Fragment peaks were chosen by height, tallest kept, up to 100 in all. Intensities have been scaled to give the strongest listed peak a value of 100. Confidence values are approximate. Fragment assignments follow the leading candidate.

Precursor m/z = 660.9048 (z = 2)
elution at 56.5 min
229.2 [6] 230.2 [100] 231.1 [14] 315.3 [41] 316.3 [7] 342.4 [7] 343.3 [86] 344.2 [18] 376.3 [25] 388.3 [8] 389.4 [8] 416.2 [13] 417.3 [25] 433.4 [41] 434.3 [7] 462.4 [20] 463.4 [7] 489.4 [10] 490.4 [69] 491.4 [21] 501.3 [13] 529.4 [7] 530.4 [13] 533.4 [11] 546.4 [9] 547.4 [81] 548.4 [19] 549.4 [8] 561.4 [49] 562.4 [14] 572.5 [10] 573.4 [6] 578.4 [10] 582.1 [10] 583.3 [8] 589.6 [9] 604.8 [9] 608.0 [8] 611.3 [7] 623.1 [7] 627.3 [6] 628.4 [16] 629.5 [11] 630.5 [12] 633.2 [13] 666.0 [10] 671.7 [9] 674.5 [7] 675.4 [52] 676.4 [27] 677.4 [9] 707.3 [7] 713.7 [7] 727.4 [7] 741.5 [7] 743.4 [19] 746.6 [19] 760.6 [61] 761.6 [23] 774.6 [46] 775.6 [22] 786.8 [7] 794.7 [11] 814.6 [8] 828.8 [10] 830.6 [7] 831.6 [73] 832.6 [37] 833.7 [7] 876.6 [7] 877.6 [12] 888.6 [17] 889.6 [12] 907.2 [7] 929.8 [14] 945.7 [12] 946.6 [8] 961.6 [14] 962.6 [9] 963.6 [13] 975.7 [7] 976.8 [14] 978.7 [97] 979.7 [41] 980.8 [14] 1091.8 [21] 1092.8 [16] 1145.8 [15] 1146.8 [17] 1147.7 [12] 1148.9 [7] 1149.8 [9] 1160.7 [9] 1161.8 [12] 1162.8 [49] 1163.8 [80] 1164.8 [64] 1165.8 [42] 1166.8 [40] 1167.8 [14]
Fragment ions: [(376.3, "y1"), (433.4, "y2"), (547.4, "y3"), (760.6, "y5"), (831.6, "y6"), (978.7, "y7"), (343.3, "b1"), (490.4, "b2"), (561.4, "b3"), (675.4, "b4"), (774.6, "b5"), (888.6, "b6"), (945.7, "b7"), (529.4, "y3-H2O"), (814.6, "y6-NH3"), (961.6, "y7-NH3"), (315.3, "a1"), (462.4, "a2"), (533.4, "a3"), (416.2, "y6^2 or y2-NH3"), (434.3, "y2 M+1"), (491.4, "b2 M+1"), (548.4, "y3 M+1"), (562.4, "b3 M+1"), (676.4, "b4 M+1"), (761.6, "y5 M+1"), (775.6, "b5 M+1"), (832.6, "y6 M+1"), (889.6, "b6 M+1"), (946.6, "b7 M+1"), (962.6, "y7-NH3 M+1"), (979.7, "y7 M+1")]
Ranked matches:
* [TMT6plex]-LFANVNGK[TMT6plex]: high
Intensity explained: 51%
Cleavages seen: 7 of 7
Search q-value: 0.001
Neutral mass: 1319.795 Da

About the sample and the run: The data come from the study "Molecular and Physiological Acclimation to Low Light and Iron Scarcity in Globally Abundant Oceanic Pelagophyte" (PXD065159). Organism: Pelagomonas calceolata. The proteins underwent trypsin digestion. Instrument and fragmentation method: LTQ Orbitrap Velos, CID. Fragment m/z values are accurate only to about 0.5.